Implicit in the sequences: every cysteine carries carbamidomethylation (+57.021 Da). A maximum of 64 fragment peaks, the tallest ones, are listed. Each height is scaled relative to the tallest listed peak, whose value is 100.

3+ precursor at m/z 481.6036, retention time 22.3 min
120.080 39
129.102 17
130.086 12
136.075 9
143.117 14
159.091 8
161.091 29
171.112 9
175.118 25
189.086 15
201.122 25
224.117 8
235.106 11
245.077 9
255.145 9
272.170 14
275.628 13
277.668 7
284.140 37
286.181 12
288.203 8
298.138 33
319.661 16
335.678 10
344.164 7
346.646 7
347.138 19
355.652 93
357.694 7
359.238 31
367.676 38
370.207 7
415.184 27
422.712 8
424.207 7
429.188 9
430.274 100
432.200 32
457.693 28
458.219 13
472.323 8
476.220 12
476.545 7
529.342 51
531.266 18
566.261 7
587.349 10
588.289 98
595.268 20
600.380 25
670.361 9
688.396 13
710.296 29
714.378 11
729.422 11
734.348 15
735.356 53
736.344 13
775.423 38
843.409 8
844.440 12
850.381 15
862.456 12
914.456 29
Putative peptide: KKENVDEAVAALR
P(correct): 99%
Formula: C61H107N19O21
Error: +0.1 ppm
Cleavages seen: 9 of 12
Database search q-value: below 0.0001
Source protein: DeHydrogenases, Short chain (dhs-13, O16619)
Stretches of unproven order: E3-V5
Fragment ions:
y(4)+	430.274
y(5)+	529.342
y(3)+	359.238
b(8)+	914.456
y(1)+	175.118
y(6)+	600.380
b(2)++	129.102
y(8)+	844.440
y(7)+	729.422
b(6)+	714.378
y(2)+	288.203
b(7)+	843.409
b(6)++	357.694

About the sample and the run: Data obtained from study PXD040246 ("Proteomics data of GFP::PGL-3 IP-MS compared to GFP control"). The specimen is from Caenorhabditis elegans. Recorded for this sample: material: embryos; treatment: heat stress (26 °C); extract: GFP-Trap immunoprecipitation. Peptides were produced with trypsin as the protease. The instrument in this experiment was Orbitrap Exploris 480; ions were fragmented by HCD.